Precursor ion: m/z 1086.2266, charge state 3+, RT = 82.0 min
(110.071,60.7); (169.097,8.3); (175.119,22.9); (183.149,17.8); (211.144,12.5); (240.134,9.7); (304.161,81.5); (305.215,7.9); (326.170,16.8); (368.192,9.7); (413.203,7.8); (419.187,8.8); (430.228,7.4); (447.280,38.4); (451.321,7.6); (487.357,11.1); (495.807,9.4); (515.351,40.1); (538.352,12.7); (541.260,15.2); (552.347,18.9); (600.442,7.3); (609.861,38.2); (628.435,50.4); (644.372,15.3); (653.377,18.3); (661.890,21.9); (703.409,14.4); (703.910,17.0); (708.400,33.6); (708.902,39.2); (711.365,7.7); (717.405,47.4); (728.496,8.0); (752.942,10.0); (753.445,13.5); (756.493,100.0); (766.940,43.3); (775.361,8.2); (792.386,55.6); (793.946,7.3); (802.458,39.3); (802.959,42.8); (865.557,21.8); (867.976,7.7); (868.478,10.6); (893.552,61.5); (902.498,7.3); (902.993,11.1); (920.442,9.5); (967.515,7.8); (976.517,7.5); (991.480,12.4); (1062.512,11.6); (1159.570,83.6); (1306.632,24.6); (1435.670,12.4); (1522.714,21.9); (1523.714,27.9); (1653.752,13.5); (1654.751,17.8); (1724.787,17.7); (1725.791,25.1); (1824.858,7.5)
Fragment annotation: 175.119 y1 +R; 304.161 y2 +E; 419.187 y3 +D; 792.386 y6 +PLY; 920.442 y7 +Q; 991.480 y8 +A; 1062.512 y9 +A; 1159.570 y10 +P; 1306.632 y11 +F; 1435.670 y12 +E; 1522.714 y13 +S; 1653.752 y14 +M; 1724.787 y15 +A; 515.351 b2 +[TMTpro]-PL; 628.435 b3 +I; 756.493 b4 +Q; 893.552 b5 +H; 447.280 b5(2+); 495.807 b6(2+) +P; 552.347 b7(2+) +I; 609.861 b8(2+) +D; 653.377 b9(2+) +S; 717.405 b10(2+) +Q; 766.940 b11(2+) +V; 802.458 b12(2+) +A; 867.976 b13(2+) +M; 775.361 y6-NH3; 644.372 b9-H2O(2+); 708.400 b10-H2O(2+); 793.946 b12-NH3(2+); 902.498 b14-H2O(2+); 487.357 a2; 600.442 a3; 728.496 a4; 865.557 a5; 169.097 internal-PA; 183.149 internal-PI-CO; 211.144 internal-PI; 240.134 internal-PAA; 326.170 internal-PID; 368.192 internal-PAAQ; 413.203 internal-PIDS; 541.260 internal-PIDSQ; 110.071 Imm-H; 305.215 whole tag; 708.902 b10-H2O(2+) isotope; 802.959 b12(2+) isotope; 868.478 b13(2+) isotope; 902.993 b14-H2O(2+) isotope; 1523.714 y13 isotope; 1654.751 y14 isotope; 1725.791 y15 isotope
Proposed peptide: [TMTpro]-PLIQHPIDSQVAMSEFPAAQPLYDER [firm]
Precursor mass error: +0.6 ppm | Backbone bonds with an ion: 22 of 25 | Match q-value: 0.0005 | Organism: Homo sapiens | Measured neutral mass: 3255.658 Da | Residues the ladder does not order: P1-L2, P21-Y23

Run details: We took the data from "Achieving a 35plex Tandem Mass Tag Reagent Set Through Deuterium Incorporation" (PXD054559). Organism(s): Homo sapiens. The sample: material: cells. Enzymatic digestion was performed using trypsin. MS2 fragmentation method: HCD.